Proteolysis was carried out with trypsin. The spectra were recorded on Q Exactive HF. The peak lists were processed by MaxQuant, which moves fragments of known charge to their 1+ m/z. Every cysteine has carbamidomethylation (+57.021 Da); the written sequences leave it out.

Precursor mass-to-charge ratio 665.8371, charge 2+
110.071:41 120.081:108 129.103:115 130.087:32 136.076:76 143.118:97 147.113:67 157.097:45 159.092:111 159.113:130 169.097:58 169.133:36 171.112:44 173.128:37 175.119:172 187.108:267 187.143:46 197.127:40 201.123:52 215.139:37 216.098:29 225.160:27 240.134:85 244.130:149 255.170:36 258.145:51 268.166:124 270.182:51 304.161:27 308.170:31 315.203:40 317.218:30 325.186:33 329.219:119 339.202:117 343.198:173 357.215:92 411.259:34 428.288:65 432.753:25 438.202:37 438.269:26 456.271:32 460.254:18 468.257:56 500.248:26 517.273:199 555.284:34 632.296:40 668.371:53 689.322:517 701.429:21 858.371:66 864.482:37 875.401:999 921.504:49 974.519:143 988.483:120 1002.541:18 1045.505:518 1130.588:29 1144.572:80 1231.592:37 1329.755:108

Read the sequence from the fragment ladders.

Since the precursor at m/z 665.8371 has charge 2+, its neutral mass is 1329.660 Da.

Stepping through the y ions from the C-terminus, beginning from water plus a proton (19.018):
y1 175.119: +156.101 = R
y2 304.161: +129.042 = E
y4 517.273: +213.112 = possibly G + R, or N + V (order not shown)
y5 632.296: +115.023 = D
y6 689.322: +57.026 = G
y7 875.401: +186.079 = W
y8 988.483: +113.082 = L/I
y9 1045.505: +57.022 = G
y10 1144.572: +99.067 = V
y11 1231.592: +87.020 = S
What is left from the last y ion to MH+: 99.07 = V

b ions: N-terminus first, starting mass one proton (1.007):
b2 187.108: +186.101 = possibly S + V (order not shown)
b ion 343.198: +156.090 = possibly R, or G + V (order not shown)

These singly charged ions give only part of the sequence: VSVGLWGD[gap 213.112]ER. Mass does not tell L from I, so L stands for either.

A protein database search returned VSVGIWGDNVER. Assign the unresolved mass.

- NV: calculated 213.111, observed 213.112
Its calculated mass is 1329.668 Da, and the precursor gives 1329.660.

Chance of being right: 90%
Assigned peaks: 175.119 y1; 304.161 y2; 517.273 y4; 632.296 y5; 689.322 y6; 875.401 y7; 438.202 y7++; 988.483 y8; 1045.505 y9; 1144.572 y10; 1231.592 y11; 187.108 b2; 343.198 b4; 500.248 y4-NH3; 858.371 y7-NH3; 169.097 b2-H2O; 268.166 b3-H2O; 325.186 b4-H2O; 438.269 b5-H2O; 159.113 a2; 315.203 a4; 129.103 internal VG-CO; 143.118 internal GI-CO; 157.097 internal VG; 171.112 internal GI; 244.130 internal SVG; 270.182 internal VGI; 357.215 internal SVGI; 159.092 Imm-W